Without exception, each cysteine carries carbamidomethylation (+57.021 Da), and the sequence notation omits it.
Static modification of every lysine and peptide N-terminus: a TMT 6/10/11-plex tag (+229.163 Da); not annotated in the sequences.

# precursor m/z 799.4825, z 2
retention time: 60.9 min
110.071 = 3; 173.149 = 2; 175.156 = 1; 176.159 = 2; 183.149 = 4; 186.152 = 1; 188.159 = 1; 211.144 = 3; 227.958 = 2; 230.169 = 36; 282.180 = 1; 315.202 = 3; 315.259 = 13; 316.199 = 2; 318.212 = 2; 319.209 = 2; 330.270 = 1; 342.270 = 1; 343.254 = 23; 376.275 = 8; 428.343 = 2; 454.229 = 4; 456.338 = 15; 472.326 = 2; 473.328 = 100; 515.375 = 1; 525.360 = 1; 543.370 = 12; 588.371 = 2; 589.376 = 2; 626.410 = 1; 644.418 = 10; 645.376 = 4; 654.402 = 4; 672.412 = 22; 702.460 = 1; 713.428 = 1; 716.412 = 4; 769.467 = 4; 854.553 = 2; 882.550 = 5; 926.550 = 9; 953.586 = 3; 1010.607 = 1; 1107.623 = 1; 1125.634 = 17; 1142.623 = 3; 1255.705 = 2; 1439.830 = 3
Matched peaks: internal PI-CO at 183.149 | internal PI at 211.144 | intact tag at 230.169 | internal PIA at 282.180 | a1 at 315.259 | b1 at 343.254 | y1 at 376.275 | a2 at 428.343 | internal PIAGD at 454.229 | b2 at 456.338 | y2 at 473.328 | a3 at 515.375 | b3-H2O at 525.360 | b3 at 543.370 | a4 at 644.418 | y4 at 645.376 | b4-H2O at 654.402 | b4 at 672.412 | y5 at 716.412 | b5 at 769.467 | a6 at 854.553 | b6 at 882.550 | y7 at 926.550 | b7 at 953.586 | b8 at 1010.607 | b9-H2O at 1107.623 | b9 at 1125.634 | y9 at 1142.623 | y10 at 1255.705
Proposed peptides: {"IISEPIAGDPK": "near certain, 99%"}
PTMs: only the fixed ones | Elemental formula: C67[13C]8H126N14[15N]2O21 | Calculated mass: 1596.9493 Da | Error: +0.7 ppm | Matched intensity: 90% | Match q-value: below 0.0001 | Source protein: Short stop, isoform H (shot, A1Z9J3) | Position in protein: 5214-5224

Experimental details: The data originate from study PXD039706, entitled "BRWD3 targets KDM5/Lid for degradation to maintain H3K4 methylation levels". The sample was sourced from Drosophila melanogaster. The proteins had been digested by trypsin. Acquired on Orbitrap Fusion with HCD.